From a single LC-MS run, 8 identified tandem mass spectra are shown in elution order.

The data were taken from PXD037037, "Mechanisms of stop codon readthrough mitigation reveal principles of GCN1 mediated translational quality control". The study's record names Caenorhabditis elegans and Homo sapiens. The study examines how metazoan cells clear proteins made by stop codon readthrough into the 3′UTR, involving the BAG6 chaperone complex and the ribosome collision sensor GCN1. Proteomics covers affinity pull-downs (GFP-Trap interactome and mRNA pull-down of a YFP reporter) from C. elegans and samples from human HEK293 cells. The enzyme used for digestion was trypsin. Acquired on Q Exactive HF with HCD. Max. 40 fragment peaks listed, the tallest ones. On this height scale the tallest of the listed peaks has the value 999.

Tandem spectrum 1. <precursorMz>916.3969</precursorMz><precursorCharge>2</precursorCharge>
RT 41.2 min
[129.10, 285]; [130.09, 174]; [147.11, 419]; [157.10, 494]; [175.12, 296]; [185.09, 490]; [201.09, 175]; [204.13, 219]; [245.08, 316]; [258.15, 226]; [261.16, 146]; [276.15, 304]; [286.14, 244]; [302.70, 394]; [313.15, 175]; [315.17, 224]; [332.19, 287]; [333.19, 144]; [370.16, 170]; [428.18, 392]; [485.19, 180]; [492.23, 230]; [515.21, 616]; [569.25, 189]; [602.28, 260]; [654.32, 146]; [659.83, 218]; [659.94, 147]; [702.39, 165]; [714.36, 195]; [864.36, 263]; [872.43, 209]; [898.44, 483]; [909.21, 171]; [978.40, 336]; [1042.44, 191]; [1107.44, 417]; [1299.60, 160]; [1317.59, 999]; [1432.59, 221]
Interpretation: SPTNDPIENDQETDEK
Certainty: secure
Calculated mass: 1830.7755 Da
Bonds covered: 10 of 15
Explained peaks: 129.10 [y(1)-H2O], 130.09 [y(1)-NH3], 147.11 [y(1)], 157.10 [a(2)], 185.09 [b(2)], 245.08 [int DE], 258.15 [a(3)], 276.15 [y(2)], 286.14 [b(3)], 313.15 [int PTN], 428.18 [int PTND], 492.23 [y(4)], 515.21 [b(5)], 569.25 [int PIEND], 864.36 [y(7)], 978.40 [y(8)], 1107.44 [y(9)], 1317.59 [y(11)], 1432.59 [y(12)]

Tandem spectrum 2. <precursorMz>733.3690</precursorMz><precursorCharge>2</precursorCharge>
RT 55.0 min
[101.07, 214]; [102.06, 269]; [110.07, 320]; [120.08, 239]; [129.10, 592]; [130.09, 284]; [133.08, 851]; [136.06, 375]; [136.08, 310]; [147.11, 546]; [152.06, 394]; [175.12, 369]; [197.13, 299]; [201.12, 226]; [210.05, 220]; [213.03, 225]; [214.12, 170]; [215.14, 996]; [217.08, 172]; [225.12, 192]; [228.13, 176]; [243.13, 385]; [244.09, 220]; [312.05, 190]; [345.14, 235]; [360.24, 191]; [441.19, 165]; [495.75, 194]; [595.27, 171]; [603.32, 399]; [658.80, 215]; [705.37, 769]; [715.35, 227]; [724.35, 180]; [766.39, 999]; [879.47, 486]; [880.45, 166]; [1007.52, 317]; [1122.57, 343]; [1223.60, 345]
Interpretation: ELTDQIYNEGRK
Certainty: secure
Calculated mass: 1464.7209 Da
Bonds covered: 8 of 11
Explained peaks: 101.07 [imm Q], 102.06 [a(1)], 129.10 [y(1)-H2O], 130.09 [y(1)-NH3], 136.08 [imm Y], 147.11 [y(1)], 215.14 [a(2)], 217.08 [int TD], 225.12 [b(2)-H2O], 243.13 [b(2)], 244.09 [int DQ], 345.14 [int TDQ], 360.24 [y(3)], 441.19 [b(4)-H2O], 495.75 [y(8)-NH3²⁺], 603.32 [y(5)], 724.35 [p-H2O²⁺], 766.39 [y(6)], 879.47 [y(7)], 1007.52 [y(8)], 1122.57 [y(9)], 1223.60 [y(10)]

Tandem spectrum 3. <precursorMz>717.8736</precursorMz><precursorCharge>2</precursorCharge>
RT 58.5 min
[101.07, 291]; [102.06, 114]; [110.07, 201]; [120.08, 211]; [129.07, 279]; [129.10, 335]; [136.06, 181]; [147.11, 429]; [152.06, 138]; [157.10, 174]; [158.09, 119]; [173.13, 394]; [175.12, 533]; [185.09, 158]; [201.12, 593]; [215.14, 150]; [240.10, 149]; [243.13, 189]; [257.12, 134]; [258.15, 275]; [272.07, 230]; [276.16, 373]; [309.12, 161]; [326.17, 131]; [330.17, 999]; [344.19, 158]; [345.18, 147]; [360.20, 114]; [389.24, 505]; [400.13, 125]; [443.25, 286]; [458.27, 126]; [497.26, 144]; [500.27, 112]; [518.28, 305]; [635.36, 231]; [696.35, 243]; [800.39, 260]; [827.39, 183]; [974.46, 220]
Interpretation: VTRQEADEFALR
Certainty: probable
Calculated mass: 1433.7263 Da
Bonds covered: 3 of 11
Explained peaks: 101.07 [imm Q], 102.06 [imm E], 120.08 [imm F], 158.09 [y(1)-NH3], 173.13 [a(2)], 175.12 [y(1)], 201.12 [b(2)], 635.36 [y(5)], 800.39 [b(7)]

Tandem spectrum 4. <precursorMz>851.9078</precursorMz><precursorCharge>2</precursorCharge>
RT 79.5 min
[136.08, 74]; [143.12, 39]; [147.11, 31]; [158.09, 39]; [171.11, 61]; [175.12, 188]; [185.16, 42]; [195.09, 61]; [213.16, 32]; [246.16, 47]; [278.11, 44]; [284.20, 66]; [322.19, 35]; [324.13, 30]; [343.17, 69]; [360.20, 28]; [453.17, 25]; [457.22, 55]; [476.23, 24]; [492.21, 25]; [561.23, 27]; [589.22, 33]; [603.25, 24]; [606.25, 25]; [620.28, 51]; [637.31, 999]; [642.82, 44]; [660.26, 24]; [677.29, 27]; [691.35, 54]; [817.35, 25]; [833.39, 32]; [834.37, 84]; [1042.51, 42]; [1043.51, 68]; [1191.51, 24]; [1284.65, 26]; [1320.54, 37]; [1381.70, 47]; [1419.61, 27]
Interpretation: AVIVEDEAEAAEAEEK
Certainty: probable
Calculated mass: 1701.7945 Da
Bonds covered: 6 of 15
Explained peaks: 143.12 [a(2)], 147.11 [y(1)], 171.11 [b(2)], 284.20 [b(3)], 476.23 [y(4)], 1191.51 [y(11)], 1320.54 [y(12)], 1419.61 [y(13)]

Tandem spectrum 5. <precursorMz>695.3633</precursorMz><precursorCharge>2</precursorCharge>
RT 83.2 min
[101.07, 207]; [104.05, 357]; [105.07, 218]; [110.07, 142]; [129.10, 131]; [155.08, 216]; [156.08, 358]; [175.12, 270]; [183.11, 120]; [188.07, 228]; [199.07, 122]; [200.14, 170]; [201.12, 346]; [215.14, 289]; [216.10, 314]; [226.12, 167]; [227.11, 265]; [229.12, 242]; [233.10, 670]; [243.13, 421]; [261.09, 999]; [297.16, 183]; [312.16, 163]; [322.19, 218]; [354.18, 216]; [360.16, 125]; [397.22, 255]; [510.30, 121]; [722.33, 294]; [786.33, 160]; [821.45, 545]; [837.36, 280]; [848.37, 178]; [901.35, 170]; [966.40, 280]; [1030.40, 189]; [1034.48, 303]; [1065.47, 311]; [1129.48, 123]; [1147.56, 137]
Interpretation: SQGPAQPDVIGIAH
Certainty: probable
Calculated mass: 1388.7048 Da
Bonds covered: 6 of 13
Explained peaks: 101.07 [imm Q], 110.07 [imm H], 156.08 [y(1)], 199.07 [b(2)-NH3], 216.10 [b(2)], 226.12 [int GPA], 227.11 [y(2)], 297.16 [int PAQ], 312.16 [int PDV], 322.19 [y(3)-H2O], 354.18 [int QGPA], 397.22 [y(4)], 510.30 [y(5)], 821.45 [y(8)]

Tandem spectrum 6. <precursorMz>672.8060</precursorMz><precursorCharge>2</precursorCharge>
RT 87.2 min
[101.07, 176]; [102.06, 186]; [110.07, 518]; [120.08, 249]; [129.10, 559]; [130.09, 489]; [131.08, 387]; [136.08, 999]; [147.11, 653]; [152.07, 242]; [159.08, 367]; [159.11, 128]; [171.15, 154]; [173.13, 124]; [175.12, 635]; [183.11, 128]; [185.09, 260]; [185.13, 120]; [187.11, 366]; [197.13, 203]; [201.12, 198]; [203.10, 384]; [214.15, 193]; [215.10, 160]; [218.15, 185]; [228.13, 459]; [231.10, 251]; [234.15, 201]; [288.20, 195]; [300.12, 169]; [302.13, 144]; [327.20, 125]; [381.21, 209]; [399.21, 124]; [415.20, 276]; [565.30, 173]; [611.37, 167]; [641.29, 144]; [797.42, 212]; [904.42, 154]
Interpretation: SATTDDIEMFSK
Certainty: probable
Calculated mass: 1343.5915 Da
Bonds covered: 5 of 11
Explained peaks: 102.06 [imm E], 120.08 [imm F], 129.10 [y(1)-H2O], 130.09 [y(1)-NH3], 131.08 [a(2)], 147.11 [y(1)], 159.08 [b(2)], 234.15 [y(2)], 381.21 [y(3)], 641.29 [y(5)]

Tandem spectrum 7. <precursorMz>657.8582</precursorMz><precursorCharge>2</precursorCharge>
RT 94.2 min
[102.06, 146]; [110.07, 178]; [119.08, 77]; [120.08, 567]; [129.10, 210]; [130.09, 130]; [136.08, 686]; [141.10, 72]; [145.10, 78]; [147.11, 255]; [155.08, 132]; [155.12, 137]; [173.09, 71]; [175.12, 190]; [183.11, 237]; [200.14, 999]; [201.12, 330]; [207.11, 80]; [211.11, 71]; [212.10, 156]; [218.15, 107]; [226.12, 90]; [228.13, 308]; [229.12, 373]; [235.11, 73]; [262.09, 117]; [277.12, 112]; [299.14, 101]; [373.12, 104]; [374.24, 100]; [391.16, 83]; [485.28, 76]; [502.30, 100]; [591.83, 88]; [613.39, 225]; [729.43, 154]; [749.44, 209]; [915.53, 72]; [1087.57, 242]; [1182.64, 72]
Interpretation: NLGDSVNLQNLK
Certainty: secure
Calculated mass: 1313.6939 Da
Bonds covered: 6 of 11
Explained peaks: 129.10 [y(1)-H2O], 130.09 [y(1)-NH3], 147.11 [y(1)], 200.14 [a(2)], 211.11 [b(2)-NH3], 228.13 [b(2)], 374.24 [y(3)], 485.28 [y(4)-NH3], 502.30 [y(4)], 591.83 [y(11)-H2O²⁺], 729.43 [y(6)], 915.53 [y(8)], 1087.57 [y(10)]

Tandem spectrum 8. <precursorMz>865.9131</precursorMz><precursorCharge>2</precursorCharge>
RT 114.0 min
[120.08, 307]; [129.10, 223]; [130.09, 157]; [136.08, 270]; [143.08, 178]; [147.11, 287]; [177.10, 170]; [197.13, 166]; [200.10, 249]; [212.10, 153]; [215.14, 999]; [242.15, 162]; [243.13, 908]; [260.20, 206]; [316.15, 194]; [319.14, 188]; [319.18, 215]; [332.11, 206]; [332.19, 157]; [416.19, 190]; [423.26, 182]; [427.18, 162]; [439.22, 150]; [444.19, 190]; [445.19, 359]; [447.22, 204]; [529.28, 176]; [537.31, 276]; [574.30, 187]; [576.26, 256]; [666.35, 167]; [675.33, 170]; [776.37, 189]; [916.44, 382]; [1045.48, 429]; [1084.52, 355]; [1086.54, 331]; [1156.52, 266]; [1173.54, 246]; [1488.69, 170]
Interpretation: LESDLQESYENYLK
Certainty: secure
Calculated mass: 1729.8047 Da
Bonds covered: 10 of 13
Explained peaks: 129.10 [y(1)-H2O], 130.09 [y(1)-NH3], 136.08 [imm Y], 147.11 [y(1)], 215.14 [a(2)], 242.15 [int LQ], 243.13 [b(2)], 260.20 [y(2)], 316.15 [int SDL], 332.11 [int ESD], 423.26 [y(3)], 427.18 [b(4)-H2O], 445.19 [b(4)], 537.31 [y(4)], 666.35 [y(5)], 916.44 [y(7)], 1045.48 [y(8)], 1156.52 [y(9)-NH3], 1173.54 [y(9)], 1488.69 [y(12)]